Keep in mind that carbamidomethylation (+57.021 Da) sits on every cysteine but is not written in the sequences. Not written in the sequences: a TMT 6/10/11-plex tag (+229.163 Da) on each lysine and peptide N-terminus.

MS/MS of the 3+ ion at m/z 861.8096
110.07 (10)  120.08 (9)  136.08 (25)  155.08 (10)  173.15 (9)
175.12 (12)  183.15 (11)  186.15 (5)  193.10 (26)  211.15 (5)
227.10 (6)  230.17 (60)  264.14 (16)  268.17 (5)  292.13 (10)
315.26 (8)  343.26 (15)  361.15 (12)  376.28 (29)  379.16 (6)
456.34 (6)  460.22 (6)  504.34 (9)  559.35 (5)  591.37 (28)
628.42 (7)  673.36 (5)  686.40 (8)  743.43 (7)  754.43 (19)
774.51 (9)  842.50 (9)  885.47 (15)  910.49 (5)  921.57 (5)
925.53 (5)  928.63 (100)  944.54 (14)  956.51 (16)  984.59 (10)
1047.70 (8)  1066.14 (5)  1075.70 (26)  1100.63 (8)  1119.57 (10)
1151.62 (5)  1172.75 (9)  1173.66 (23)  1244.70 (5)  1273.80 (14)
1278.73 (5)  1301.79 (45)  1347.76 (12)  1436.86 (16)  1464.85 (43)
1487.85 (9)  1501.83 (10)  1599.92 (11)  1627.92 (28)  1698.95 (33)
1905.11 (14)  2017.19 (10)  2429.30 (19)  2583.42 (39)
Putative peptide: LIKDFPEYYAMYSQK
Confidence: 99%
Mods: only the fixed ones | Elemental formula: C114[13C]12H190N21[15N]3O31S | Intensity explained: 66% | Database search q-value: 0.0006 | Stretches of unproven order: K3-D4
Assignments: 120.08 immonium F; 136.08 immonium Y; 227.10 int(PE); 230.17 intact tag; 315.26 a1+; 343.26 b1+; 361.15 int(YSQ-H2O); 376.28 y1+; 379.16 int(YSQ); 456.34 b2+; 504.34 y2+; 591.37 y3+; 754.43 y4+; 885.47 y5+; 928.63 b4+; 956.51 y6+; 1047.70 a5+; 1075.70 b5+; 1119.57 y7+; 1172.75 b6+; 1273.80 a7+; 1301.79 b7+; 1436.86 a8+; 1464.85 b8+; 1599.92 a9+; 1627.92 b9+; 1698.95 b10+; 2583.42 precursor+

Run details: The biological material was derived from Cupriavidus necator H16. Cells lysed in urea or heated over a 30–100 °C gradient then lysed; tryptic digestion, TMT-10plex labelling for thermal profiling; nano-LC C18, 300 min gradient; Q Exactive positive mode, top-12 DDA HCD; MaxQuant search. Conditions of this sample: strain: H16; material: cells. Enzymatic digestion was performed using trypsin. Mass spectrometer: Q Exactive. Multiply charged fragments may be listed at their singly charged m/z, since the data were charge-deconvoluted.